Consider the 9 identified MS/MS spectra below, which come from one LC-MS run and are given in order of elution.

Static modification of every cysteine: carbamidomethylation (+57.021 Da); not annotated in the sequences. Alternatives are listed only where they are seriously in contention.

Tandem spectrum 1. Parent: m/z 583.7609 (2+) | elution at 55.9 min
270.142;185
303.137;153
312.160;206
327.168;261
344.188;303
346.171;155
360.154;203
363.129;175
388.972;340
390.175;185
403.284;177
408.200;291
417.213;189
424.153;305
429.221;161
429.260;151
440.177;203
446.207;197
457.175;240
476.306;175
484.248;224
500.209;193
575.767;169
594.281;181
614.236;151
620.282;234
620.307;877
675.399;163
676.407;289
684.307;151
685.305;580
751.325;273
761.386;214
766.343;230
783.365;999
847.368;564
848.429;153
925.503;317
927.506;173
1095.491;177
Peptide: ATFYFEM(+15.99)NK
Reliability: 90%
Share of listed intensity explained: 26% | Species: Schizosaccharomyces pombe
Marked peaks:
684.307  y5+
847.368  y6+
1095.491  y8+
620.307  y5-CH4SO+
783.365  y6-CH4SO+

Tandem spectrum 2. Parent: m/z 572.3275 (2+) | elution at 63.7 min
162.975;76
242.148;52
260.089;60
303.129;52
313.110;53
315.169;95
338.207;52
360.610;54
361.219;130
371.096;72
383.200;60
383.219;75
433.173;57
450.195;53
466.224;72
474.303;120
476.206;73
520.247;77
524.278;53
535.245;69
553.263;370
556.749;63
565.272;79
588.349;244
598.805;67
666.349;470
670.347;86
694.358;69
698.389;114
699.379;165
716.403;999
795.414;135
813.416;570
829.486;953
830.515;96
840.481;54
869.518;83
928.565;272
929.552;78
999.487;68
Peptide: TNVIQNLVSR
Reliability: 99%
Share of listed intensity explained: 50% | Species: Schizosaccharomyces pombe
Marked peaks:
361.219  y3+
474.303  y4+
588.349  y5+
716.403  y6+
829.486  y7+
928.565  y8+
315.169  b3+
670.347  b6+
698.389  y6-H2O+
699.379  y6-NH3+
242.148  internal IQ
Probable co-eluting peptide: GSDAFISGFDK (2+), giving b3+ 260.089, y5+ 553.263, y6+ 666.349, y7+ 813.416

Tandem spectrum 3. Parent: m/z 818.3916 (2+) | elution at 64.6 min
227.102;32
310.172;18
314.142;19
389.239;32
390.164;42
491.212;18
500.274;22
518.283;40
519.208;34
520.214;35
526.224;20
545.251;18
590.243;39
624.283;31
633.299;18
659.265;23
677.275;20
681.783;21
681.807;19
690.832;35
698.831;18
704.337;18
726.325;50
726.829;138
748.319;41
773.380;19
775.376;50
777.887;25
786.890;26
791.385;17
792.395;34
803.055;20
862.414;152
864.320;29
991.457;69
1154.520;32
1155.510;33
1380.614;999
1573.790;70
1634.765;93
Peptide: ALAPEYESAADELEK
Reliability: 99%
Share of listed intensity explained: 65% | Species: Schizosaccharomyces pombe
Marked peaks:
389.239  y3+
518.283  y4+
704.337  y6+
775.376  y7+
862.414  y8+
991.457  y9+
1154.520  y10+
1380.614  y12+
726.325  y13++
500.274  y4-H2O+
681.807  y12-H2O++
227.102  internal PE
390.164  internal PEY
519.208  internal PEYE
677.275  internal PEYESA

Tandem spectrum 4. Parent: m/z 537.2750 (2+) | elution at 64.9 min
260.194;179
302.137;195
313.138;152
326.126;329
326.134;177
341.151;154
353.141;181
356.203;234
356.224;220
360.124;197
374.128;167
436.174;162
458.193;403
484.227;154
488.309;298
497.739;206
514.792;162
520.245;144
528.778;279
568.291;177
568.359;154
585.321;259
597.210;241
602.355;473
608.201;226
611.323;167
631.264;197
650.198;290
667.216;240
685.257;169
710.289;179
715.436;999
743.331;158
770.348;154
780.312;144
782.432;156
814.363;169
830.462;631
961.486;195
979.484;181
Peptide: NEDLNDLLK
Reliability: 99%
Share of listed intensity explained: 31% | Species: Schizosaccharomyces pombe
Marked peaks:
260.194  y2+
488.309  y4+
602.355  y5+
715.436  y6+
830.462  y7+
814.363  b7+
585.321  y5-NH3+

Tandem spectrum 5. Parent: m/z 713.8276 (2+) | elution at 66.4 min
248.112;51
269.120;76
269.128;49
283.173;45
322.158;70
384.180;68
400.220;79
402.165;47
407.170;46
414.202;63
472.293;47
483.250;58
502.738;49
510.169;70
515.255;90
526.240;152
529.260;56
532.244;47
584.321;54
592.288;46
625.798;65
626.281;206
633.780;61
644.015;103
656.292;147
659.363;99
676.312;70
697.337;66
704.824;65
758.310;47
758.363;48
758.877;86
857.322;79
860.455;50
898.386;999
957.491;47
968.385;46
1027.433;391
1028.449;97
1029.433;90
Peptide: GTQLEWGEYGMR
Reliability: 90%
Share of listed intensity explained: 52% | Species: Schizosaccharomyces pombe
Marked peaks:
526.240  y4+
898.386  y7+
1027.433  y8+
400.220  b4+
529.260  b5+
626.281  y10-NH3++
676.312  y11-H2O++
269.128  b3-H2O+
697.337  b6-H2O+
704.824  parent-H2O++

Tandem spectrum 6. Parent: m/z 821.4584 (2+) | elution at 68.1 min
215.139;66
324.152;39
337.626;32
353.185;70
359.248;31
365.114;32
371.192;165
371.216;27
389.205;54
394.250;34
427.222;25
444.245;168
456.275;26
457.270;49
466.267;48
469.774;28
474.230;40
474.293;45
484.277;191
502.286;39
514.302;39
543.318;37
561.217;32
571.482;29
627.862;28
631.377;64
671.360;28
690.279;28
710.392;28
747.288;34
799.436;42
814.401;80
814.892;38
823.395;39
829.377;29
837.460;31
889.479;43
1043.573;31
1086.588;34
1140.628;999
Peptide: TLSSIPPESVVQVTGK
Reliability: 90%
Share of listed intensity explained: 58% | Species: Schizosaccharomyces pombe
Marked peaks:
631.377  y6+
1043.573  y10+
1140.628  y11+
215.139  b2+
389.205  b4+
502.286  b5+
514.302  y5-H2O+
371.192  b4-H2O+
484.277  b5-H2O+
474.293  a5+

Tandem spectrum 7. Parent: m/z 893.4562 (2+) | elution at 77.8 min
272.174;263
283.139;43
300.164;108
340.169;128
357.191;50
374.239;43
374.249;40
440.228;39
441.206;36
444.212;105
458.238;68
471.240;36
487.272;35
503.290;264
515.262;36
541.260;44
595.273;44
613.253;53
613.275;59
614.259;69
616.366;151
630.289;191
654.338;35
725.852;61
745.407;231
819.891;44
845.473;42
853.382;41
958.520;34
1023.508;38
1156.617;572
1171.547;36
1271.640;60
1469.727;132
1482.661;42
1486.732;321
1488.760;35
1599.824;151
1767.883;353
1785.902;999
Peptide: WLGTGDPTNVEIENLK
Reliability: 99%
Share of listed intensity explained: 69% | Species: Schizosaccharomyces pombe
Marked peaks:
374.239  y3+
616.366  y5+
745.407  y6+
958.520  y8+
1156.617  y10+
1271.640  y11+
1486.732  y14+
1599.824  y15+
357.191  b3+
458.238  b4+
515.262  b5+
630.289  b6+
1469.727  y14-NH3+
440.228  b4-H2O+
272.174  a2+
1785.902  parent+
444.212  internal TNVE
471.240  internal VEIE
541.260  internal PTNVE

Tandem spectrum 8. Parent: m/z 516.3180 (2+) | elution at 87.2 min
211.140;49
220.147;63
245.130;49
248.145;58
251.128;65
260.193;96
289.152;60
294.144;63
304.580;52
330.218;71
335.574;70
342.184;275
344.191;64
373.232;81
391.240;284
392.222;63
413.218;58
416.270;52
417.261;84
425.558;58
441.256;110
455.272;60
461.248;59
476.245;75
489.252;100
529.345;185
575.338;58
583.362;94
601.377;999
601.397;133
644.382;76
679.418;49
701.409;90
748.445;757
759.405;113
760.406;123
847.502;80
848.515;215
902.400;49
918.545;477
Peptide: IAVFPIMLK
Reliability: 99%
Share of listed intensity explained: 57% | Species: Schizosaccharomyces pombe
Marked peaks:
260.193  y2+
391.240  y3+
601.377  y5+
748.445  y6+
847.502  y7+
918.545  y8+
245.130  internal FP
342.184  internal PIM
455.272  internal PIML
489.252  internal FPIM

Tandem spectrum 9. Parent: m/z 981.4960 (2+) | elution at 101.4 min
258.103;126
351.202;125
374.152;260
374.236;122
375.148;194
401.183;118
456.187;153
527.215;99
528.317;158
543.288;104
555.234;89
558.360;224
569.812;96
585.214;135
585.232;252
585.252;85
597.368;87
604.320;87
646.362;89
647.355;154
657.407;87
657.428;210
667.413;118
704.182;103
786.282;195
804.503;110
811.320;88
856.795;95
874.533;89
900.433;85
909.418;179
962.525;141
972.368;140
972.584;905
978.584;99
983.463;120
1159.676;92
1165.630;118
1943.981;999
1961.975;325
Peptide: QMNVESDWPAFVIANLK
Reliability: 90%
Share of listed intensity explained: 39% | Species: Schizosaccharomyces pombe
Marked peaks:
374.236  y3+
558.360  y5+
657.428  y6+
804.503  y7+
972.584  y9+
374.152  b3+
456.187  b4-NH3+
585.232  b5-NH3+
1961.975  parent+
528.317  internal PAFVI

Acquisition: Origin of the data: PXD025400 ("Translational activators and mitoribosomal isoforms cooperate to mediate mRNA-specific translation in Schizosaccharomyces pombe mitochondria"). Organism of origin: Schizosaccharomyces pombe 927. Anti-cMyc immunoprecipitation from mitochondria (Mg2+), short SDS-PAGE migration, Coomassie staining, in-gel trypsin digestion; nanoElute C18 Aurora column 100 min gradient, timsTOF Pro PASEF DDA, m/z 100-1700. Recorded for this sample: material: mitochondria; extract: anti-cMyc immunoprecipitate. Cleavage enzyme: trypsin. The instrument in this experiment was timsTOF Pro.